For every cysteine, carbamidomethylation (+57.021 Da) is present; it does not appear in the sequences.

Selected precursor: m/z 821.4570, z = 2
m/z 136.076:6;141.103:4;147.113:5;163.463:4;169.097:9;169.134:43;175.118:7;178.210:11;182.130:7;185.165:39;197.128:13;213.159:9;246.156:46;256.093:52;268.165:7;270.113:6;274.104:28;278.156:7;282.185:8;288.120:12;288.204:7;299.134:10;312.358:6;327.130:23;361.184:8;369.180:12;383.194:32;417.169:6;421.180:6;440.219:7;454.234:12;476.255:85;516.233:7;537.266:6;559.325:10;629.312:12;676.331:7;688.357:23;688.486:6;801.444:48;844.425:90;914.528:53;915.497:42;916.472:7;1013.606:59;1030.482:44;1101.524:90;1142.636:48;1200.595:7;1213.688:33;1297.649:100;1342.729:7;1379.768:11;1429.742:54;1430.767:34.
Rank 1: VISEAEVILEVVDAR (99%)
Formula: C72H124N18O25
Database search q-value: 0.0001
Order not shown by the fragments: V1-I2
Peak assignments:
| m/z | ion |
|---|---|
| 175.118 | y1 |
| 246.156 | y2 |
| 361.184 | y3 |
| 559.325 | y5 |
| 688.357 | y6 |
| 801.444 | y7 |
| 914.528 | y8 |
| 1013.606 | y9 |
| 1142.636 | y10 |
| 1213.688 | y11 |
| 1342.729 | y12 |
| 1429.742 | y13 |
| 213.159 | b2 |
| 629.312 | b6 |
| 282.185 | b3-H2O |
| 185.165 | a2 |
| 288.120 | int. SEA |

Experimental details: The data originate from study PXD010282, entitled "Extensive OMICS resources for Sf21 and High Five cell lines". Organisms in this study: Spodoptera frugiperda and Trichoplusia ni. Sample details: strain: High Five; material: cells; extract: tryptic peptides, high pH reversed-phase prefractionated; method: MaxQuant Andromeda peak list, HCD FTMS. The proteins were cleaved with trypsin. Peaks come from MaxQuant's processed lists, in which most multiply charged fragments are given as 1+.